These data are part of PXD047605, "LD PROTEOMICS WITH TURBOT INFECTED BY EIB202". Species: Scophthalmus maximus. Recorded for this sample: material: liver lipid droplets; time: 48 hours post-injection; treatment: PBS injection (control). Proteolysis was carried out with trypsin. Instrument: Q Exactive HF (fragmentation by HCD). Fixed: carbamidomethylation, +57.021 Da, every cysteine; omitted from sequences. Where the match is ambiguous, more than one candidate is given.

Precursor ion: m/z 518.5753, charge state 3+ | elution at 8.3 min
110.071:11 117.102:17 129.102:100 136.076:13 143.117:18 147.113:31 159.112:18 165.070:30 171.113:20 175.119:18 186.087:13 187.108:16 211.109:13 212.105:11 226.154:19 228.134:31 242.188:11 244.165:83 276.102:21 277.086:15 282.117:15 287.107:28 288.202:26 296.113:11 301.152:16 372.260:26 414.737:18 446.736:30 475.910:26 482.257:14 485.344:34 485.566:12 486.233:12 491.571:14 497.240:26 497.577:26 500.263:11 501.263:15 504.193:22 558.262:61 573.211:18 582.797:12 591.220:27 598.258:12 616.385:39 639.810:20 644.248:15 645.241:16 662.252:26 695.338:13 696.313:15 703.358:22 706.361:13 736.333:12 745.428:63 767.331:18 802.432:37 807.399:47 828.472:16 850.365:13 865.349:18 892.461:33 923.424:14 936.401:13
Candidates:
#1 M(+15.99)QNNSAM(+15.99)EMLKPK - 0.99
Modified residues: oxidation on M1 and oxidation on M7
Chemical formula: C62H108N18O22S3
Calculated mass: 1552.7048 Da
Intensity explained: 49%
Cleavages seen: 11 of 12
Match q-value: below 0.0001
Precursor neutral mass: 1552.704 Da
Order not fixed by the main ion series: M1-Q2
Assigned peaks: 129.102: y1-H2O | 147.113: y1 | 226.154: y2-H2O | 244.165: y2 | 276.102: b2 | 372.260: y3 | 414.737: y7-CH4SO^2 | 446.736: y7^2 | 482.257: y8^2 | 485.344: y4 | 497.240: parent-CH4SO^3 | 497.577: parent-CH4SO^3 13C | 504.193: b4 | 573.211: b5-H2O | 582.797: y10^2 | 591.220: b5 | 598.258: b6-CH4SO | 616.385: y5 | 639.810: y11^2 | 644.248: b6-H2O | 662.252: b6 | 695.338: y12-NH3^2 | 745.428: y6 | 892.461: y7